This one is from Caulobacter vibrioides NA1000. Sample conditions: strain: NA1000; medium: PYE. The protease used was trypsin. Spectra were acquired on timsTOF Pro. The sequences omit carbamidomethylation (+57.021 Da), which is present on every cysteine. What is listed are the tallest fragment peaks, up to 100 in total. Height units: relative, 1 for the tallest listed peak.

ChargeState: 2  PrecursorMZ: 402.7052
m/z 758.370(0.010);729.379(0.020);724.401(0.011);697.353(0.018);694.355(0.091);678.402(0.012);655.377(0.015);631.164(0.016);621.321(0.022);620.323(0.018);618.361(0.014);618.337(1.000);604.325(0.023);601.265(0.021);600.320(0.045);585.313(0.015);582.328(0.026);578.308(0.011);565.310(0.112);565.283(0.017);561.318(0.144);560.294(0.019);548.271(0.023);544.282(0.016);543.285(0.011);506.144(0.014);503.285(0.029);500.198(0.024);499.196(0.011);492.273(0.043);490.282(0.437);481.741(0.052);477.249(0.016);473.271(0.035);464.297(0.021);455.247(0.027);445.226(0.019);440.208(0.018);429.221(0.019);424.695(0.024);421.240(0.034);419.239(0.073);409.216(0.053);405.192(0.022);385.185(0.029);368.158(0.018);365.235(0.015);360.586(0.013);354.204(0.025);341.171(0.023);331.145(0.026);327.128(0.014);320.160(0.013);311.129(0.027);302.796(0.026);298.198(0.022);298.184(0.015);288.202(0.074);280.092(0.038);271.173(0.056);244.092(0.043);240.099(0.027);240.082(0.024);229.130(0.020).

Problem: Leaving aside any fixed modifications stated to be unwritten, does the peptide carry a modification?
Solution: Modifications to report: none.

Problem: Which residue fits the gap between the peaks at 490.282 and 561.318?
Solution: Gap of 71.036 observed, consistent with residue mass 71.037 for alanine (A).

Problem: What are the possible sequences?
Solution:
1. GEGAAMLR 0.99

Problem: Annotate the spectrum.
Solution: 244.09 is b3, 271.17 is y2-NH3, 288.20 is y2, 331.15 is int GAAM, 368.16 is b5-H2O, 419.24 is y3, 490.28 is y4, 499.20 is b6-H2O, 544.28 is y5-NH3, 561.32 is y5, 618.34 is y6, 729.38 is y7-H2O

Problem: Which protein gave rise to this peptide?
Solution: Cbb3-type cytochrome c oxidase subunit (ccoP, A0A0H3C806), residues 85 to 92.